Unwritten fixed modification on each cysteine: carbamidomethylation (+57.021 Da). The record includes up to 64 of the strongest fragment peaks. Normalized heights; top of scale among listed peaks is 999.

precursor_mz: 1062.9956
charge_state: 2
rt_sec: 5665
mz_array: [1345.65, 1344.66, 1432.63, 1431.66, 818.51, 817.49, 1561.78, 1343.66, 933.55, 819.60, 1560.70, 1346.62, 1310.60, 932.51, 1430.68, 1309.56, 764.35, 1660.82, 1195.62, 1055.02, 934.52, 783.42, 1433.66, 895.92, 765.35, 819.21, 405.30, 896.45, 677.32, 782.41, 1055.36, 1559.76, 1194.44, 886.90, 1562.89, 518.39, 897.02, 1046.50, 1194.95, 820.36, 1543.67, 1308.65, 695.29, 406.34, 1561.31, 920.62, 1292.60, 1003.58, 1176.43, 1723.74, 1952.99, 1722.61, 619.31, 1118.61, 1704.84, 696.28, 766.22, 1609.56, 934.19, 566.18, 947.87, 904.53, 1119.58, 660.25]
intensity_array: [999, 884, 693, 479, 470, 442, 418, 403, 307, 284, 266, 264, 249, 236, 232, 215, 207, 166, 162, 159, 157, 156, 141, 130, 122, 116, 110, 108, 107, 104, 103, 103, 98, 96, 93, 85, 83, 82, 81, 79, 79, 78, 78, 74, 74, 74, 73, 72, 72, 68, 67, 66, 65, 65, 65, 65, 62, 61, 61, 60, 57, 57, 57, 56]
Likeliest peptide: MTSFVESPENADPTTLMVR, near certain, 99%
Mods: none
Elemental formula: C90H145N23O32S2
Theoretical neutral mass: 2123.9867 Da
Matched intensity: 23%
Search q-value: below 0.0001
Organism: Prymnesium parvum
Fragment assignments: y3 at 405.30; y4 at 518.39; b5 at 566.18; y5 at 619.31; b6-H2O at 677.32; b6 at 695.29; b7-H2O at 764.35; b7-H2O isotope at 765.35; b7 at 782.41; y7 at 817.49; y8 at 932.51; y9 at 1003.58; b11-NH3 at 1176.43; b12 at 1308.65; y12 at 1343.66; y13 at 1430.68; y14 at 1559.76

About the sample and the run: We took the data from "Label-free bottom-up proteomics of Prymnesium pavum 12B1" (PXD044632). Derived from Prymnesium parvum. The sample: strain: 12B1; material: lyophilized cell pellet; extract: tryptic peptides (urea/SDS lysate). Proteolytic enzyme: trypsin. How were the spectra acquired? On Orbitrap Fusion, using CID. Fragment tolerance: 0.5 m/z.